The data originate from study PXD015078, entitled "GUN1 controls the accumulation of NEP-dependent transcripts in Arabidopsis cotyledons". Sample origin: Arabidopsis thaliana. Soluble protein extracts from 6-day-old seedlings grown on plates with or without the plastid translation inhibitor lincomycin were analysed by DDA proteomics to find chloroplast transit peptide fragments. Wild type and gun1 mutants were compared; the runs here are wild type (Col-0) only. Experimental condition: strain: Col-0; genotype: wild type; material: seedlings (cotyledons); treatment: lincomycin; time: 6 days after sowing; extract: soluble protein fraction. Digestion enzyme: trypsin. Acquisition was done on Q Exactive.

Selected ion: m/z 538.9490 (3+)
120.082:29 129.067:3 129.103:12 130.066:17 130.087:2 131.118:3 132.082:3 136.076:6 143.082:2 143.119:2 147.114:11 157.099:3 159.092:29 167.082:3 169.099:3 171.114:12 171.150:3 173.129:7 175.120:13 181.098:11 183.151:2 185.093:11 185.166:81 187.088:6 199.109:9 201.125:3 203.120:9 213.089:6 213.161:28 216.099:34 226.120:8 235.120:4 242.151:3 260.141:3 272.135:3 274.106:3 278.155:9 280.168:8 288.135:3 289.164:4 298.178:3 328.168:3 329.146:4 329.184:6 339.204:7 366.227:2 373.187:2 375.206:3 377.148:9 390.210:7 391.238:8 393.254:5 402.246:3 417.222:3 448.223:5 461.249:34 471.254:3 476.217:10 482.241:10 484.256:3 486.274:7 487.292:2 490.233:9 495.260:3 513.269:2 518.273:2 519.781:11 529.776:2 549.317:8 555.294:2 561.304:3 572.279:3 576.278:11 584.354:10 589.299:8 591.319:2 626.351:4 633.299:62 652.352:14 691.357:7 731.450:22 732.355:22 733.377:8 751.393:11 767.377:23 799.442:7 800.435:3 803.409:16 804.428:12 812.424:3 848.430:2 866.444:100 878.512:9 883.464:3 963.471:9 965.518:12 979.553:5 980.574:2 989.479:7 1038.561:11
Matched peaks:
m/z 175.120: y1 +R
m/z 289.164: y2 +N
m/z 390.210: y3 +T
m/z 461.249: y4 +A
m/z 576.278: y5 +D
m/z 633.299: y6 +G
m/z 732.355: y7 +V
m/z 803.409: y8 +A
m/z 989.479: y9 +W
m/z 216.099: b2 +TN
m/z 329.184: b3 +I
m/z 513.269: b5 +PS
m/z 626.351: b6 +I
m/z 812.424: b7 +W
m/z 883.464: b8 +A
m/z 272.135: y2-NH3
m/z 373.187: y3-NH3
m/z 691.357: y13-H2O^2
m/z 495.260: b5-H2O
m/z 866.444: b8-NH3
m/z 965.518: b9-NH3
m/z 280.168: internal IPS-H2O
m/z 298.178: internal IPS
m/z 484.256: internal PSIW
m/z 555.294: internal PSIWA
m/z 159.092: immonium W
Proposed sequence: TNIPSIWAVGDATNR
P(correct): 99%
Modified residues: none | Molecular formula: C70H111N21O23 | Precursor error: +5.6 ppm | Intensity explained: 40% | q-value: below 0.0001 | Measured neutral mass: 1613.825 Da | Residues the ladder does not order: T1-N2, P4-S5